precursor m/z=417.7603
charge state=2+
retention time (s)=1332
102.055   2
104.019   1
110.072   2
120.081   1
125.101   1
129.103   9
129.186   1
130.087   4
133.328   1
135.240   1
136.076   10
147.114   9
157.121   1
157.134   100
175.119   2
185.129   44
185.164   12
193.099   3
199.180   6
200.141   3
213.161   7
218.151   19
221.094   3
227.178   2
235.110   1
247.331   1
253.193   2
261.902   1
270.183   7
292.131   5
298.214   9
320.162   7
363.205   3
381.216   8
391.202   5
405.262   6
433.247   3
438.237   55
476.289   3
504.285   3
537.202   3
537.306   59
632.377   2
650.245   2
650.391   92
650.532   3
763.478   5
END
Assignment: ALLVGYAK
Match confidence: 99%
Formula: C40H67N9O10
Calculated monoisotopic mass: 833.5011 Da
Mass error: +5.9 ppm
Explained intensity: 93%
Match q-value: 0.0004
Observed mass: 833.506 Da
Order taken from the database: none
Fragment matches: {"147.114": "y1 +K", "218.151": "y2 +A", "381.216": "y3 +Y", "438.237": "y4 +G", "537.306": "y5 +V", "650.391": "y6 +L", "763.478": "y7 +L", "185.129": "b2 +AL", "298.214": "b3 +L", "129.103": "y1-H2O", "130.087": "y1-NH3", "200.141": "y2-H2O", "363.205": "y3-H2O", "157.134": "a2", "185.164": "int LV-CO", "193.099": "int GY-CO", "199.180": "int LL-CO", "213.161": "int LV", "221.094": "int GY", "227.178": "int LL", "235.110": "int YA", "270.183": "int LVG", "292.131": "int GYA", "320.162": "int VGY", "391.202": "int VGYA", "433.247": "int LVGY", "136.076": "Imm-Y"}

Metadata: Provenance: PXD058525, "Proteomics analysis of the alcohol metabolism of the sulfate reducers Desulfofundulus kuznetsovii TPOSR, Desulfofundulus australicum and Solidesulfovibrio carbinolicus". Sample conditions: material: cells; genotype: wild type; treatment: electron donor: methanol; dose: 20 mM; medium: sulfate basal medium with cobalt and vitamin B12; time: mid-exponential phase. Proteins were proteolysed with trypsin. Acquisition: HCD on Orbitrap Exploris 480.